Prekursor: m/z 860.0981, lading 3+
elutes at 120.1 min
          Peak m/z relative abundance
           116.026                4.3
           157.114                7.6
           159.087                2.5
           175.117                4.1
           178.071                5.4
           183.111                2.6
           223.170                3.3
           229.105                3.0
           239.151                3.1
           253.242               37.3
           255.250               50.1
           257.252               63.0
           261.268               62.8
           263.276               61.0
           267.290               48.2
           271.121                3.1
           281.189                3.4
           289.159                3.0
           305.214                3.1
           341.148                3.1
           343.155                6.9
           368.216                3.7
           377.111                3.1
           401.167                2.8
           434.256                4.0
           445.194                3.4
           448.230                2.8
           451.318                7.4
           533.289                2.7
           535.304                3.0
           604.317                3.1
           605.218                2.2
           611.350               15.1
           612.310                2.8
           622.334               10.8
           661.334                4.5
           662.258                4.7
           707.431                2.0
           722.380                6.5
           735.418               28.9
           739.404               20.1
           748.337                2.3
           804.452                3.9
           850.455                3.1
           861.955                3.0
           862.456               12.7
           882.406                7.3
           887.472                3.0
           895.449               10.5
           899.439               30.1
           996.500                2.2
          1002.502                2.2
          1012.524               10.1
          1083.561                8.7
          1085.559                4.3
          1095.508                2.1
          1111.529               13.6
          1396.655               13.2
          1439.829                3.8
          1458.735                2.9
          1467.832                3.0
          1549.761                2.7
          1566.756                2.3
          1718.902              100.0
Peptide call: (tmtpro)-ETSIC(cam)TDLDGVALC(cam)QC(cam)K(tmtpro)
Conf.: 99%
Elemental formula: C94[13C]14H182N24[15N]4O37S3
Calculated monoisotopic mass: 2577.2734 Da
Precursor error: -0.4 ppm
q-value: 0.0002
Observed mass: 2577.272 Da
Residues whose order the peaks leave open: L8-G10
Interpreted peaks: 451.318 y1+; 611.350 y2+; 739.404 y3+; 899.439 y4+; 1012.524 y5+; 1083.561 y6+; 434.256 b1+; 535.304 b2+; 622.334 b3+; 735.418 b4+; 895.449 b5+; 996.500 b6+; 1111.529 b7+; 1396.655 b10+; 1566.756 b12+; 722.380 y3-NH3+; 882.406 y4-NH3+; 604.317 b3-H2O+; 377.111 int C(cam)TD; 401.167 int DLDG; 445.194 int TDLD; 305.214 intact tag

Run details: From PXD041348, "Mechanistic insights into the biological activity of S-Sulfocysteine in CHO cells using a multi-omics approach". Sample species: Cricetulus griseus. Recorded for this sample: run type: fraction series; strain: CHO-K1 GS; material: cells; extract: tryptic peptides, high pH reversed-phase fraction; fraction: fraction 2. The digestion used trypsin. Acquired on timsTOF Pro.